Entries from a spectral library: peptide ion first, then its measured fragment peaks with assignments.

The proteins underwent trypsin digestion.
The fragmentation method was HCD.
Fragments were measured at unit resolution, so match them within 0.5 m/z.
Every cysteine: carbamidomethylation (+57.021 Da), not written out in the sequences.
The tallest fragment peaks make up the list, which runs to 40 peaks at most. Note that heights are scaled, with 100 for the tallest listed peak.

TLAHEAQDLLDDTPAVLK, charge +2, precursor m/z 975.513
215.2, 37 = b2
260.3, 82 = y2
267.2, 45
268.2, 40
395.2, 37
423.4, 55 = b4
431.4, 33
527.4, 100 = y5
552.3, 45 = b5
553.4, 42
581.3, 48
623.4, 63 = b6
628.4, 52 = y6
629.4, 33
644.1, 46
743.6, 41 = y7
751.5, 60 = b7
765.7, 50
832.9, 33
857.9, 33
858.7, 52 = y8
866.6, 57 = b8
868.7, 67 = y16++
869.6, 34
979.7, 46 = b9
980.5, 47
1085.7, 35
1092.7, 37 = b10
1199.9, 34 = y11
1200.8, 51
1207.3, 37
1262.8, 53
1263.8, 50
1311.0, 41
1322.7, 68 = b12
1399.0, 81 = y13
1400.0, 40 = y13 isotope
1406.8, 39
1423.8, 49 = b13
1528.0, 87 = y14
Reliability: 0.99

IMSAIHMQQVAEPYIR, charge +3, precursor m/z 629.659
169.2, 100
175.1, 23 = y1
187.1, 26
215.3, 34
217.2, 61 = a2
228.2, 36
245.1, 33 = b2
253.2, 22
272.2, 24
279.1, 22
286.2, 25
328.2, 23
332.1, 23 = b3
345.3, 23
371.3, 24
381.4, 66
398.4, 32
399.5, 24
401.1, 22
409.2, 37
414.7, 26
462.0, 35
486.4, 24
490.9, 39
519.6, 24 = y13+++
548.4, 87 = y4
549.3, 25 = y4 isotope
577.1, 24
594.4, 31
603.1, 23
611.3, 76
612.3, 77
670.5, 26 = b12++
677.6, 24 = y5
741.6, 38
748.5, 58 = y6
821.9, 34 = y14++
847.6, 25 = y7
885.5, 29
1372.1, 23
Reliability: 0.99